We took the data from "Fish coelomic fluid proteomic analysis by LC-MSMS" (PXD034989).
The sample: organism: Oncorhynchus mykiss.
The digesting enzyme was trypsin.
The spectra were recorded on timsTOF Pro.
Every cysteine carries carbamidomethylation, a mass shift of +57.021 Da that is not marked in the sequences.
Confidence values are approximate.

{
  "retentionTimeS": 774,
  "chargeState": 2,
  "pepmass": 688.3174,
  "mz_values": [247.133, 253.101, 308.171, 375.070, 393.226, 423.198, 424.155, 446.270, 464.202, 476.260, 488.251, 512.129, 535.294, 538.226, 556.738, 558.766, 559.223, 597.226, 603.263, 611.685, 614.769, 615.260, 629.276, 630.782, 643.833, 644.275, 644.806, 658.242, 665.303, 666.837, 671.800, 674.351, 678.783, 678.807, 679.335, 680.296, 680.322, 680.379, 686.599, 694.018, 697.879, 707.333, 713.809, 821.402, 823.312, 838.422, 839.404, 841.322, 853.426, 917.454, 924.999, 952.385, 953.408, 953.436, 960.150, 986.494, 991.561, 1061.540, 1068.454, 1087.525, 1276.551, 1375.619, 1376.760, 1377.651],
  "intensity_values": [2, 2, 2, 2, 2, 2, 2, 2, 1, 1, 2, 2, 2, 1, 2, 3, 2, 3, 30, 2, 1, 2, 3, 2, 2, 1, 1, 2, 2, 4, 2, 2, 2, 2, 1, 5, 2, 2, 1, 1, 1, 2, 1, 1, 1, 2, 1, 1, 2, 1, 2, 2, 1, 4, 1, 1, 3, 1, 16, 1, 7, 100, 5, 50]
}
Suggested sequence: VAHDDTSDAAAFR
Assignment confidence: firm, 99%
Calculated monoisotopic mass: 1374.6164 Da
Precursor mass error: +2.8 ppm
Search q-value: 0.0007
Observed mass: 1374.620 Da
Order not fixed by the main ion series: T6-D8, A11-R13
Annotated peaks: y3 (393.226); y5 (535.294); y8 (838.422); y9 (953.436); y10 (1068.454); y11++ (603.263); y12 (1276.551); b3 (308.171); b4 (423.198); b5 (538.226); b8 (841.322); b8-H2O (823.312); parent (1375.619)